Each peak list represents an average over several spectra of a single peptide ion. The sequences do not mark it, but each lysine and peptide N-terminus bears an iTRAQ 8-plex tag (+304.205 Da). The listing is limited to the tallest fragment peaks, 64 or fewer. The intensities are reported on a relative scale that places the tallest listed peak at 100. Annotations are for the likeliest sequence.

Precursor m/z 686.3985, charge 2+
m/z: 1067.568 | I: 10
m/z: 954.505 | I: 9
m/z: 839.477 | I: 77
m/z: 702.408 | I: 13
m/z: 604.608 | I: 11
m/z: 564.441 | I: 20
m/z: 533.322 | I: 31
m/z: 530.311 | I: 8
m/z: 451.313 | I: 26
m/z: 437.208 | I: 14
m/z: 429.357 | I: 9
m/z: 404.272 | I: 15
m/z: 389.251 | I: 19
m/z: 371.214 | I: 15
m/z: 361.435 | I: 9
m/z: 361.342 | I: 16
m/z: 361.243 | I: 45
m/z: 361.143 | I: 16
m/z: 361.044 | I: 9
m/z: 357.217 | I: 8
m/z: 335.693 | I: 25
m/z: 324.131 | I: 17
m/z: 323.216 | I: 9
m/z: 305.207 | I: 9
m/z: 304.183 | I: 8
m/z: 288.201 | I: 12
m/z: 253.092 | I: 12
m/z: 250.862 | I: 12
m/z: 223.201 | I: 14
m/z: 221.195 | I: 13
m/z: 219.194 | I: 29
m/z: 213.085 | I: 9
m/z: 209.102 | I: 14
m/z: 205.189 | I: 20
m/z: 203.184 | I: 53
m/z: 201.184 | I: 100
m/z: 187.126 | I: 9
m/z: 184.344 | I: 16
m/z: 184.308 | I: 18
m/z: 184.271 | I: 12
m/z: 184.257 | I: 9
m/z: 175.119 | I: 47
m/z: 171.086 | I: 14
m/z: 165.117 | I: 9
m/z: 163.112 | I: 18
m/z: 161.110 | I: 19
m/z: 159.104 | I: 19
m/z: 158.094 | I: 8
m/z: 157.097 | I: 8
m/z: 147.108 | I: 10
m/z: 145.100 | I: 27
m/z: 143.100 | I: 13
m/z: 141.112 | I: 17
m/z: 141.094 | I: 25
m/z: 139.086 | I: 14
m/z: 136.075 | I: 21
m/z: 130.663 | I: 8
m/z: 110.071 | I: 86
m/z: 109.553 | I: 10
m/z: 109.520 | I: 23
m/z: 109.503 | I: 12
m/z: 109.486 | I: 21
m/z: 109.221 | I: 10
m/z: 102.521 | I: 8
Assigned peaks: 175.119 is y(1), 288.201 is y(2), 389.251 is y(3), 702.408 is y(6), 839.477 is y(7), 954.505 is y(8), 533.322 is b(2), 371.214 is b(4)++, 158.094 is y(1)-NH3, 324.131 is internal DHA, 437.208 is internal DHAL, 110.071 is imm H, 305.207 is intact tag
Sequence: IDHALETIR
Certainty: 99%
PTMs: only the fixed ones
Molecular formula: C53[13C]7H102N17[15N]O18
Theoretical neutral mass: 1370.7825 Da
Share of listed intensity explained: 29%
Bond coverage: 7 of 8

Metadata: Material from Arabidopsis thaliana was analysed. Tandem mass spectra were obtained by HCD.